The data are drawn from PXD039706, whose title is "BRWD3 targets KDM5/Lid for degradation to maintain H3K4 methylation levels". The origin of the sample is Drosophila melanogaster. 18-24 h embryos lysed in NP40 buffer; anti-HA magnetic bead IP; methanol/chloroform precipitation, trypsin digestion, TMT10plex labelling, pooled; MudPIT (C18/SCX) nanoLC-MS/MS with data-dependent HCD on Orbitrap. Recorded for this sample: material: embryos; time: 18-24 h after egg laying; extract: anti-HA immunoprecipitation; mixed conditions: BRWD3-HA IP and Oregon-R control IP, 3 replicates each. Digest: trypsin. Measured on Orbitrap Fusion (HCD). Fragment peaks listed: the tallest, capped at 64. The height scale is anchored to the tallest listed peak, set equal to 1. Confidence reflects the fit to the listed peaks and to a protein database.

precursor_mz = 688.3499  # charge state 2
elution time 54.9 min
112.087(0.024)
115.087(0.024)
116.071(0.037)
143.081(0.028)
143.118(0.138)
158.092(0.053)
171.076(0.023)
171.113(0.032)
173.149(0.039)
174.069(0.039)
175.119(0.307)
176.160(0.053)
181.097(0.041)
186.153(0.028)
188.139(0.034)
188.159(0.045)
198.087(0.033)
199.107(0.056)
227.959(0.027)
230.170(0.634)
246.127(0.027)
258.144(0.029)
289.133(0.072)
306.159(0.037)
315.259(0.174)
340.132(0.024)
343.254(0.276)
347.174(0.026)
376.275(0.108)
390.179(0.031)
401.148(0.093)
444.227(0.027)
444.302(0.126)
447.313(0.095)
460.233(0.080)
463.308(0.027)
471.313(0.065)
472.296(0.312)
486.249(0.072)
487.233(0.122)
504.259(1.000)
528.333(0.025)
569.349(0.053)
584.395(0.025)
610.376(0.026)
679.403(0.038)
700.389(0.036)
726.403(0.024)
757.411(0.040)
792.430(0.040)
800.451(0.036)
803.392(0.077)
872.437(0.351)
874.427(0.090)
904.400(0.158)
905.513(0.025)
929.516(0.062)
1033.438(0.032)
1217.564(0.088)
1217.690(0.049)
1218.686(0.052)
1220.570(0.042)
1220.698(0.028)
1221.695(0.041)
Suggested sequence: [+229.1629]-LEPMGDPTMR, 0.99
Modifications: a TMT 6/10/11-plex tag on the N-terminus
Error: +1.0 ppm
Bonds covered: 8 of 9
Protein: Titin (sls, Q9I7U4)
Species: Drosophila melanogaster
Order not shown by the fragments: P7-T8
Assignments: 175.119 = y1; 306.159 = y2; 504.259 = y4; 904.400 = y8; 1033.438 = y9; 343.254 = b1; 472.296 = b2; 569.349 = b3; 700.389 = b4; 757.411 = b5; 872.437 = b6; 158.092 = y1-17; 289.133 = y2-17; 390.179 = y3-17; 486.249 = y4-18; 487.233 = y4-17; 315.259 = a1; 444.302 = a2; 171.113 = internal PT-28; 181.097 = internal PT-18; 199.107 = internal PT; 401.148 = internal PMGD; 112.087 = imm R-17; 230.170 = intact tag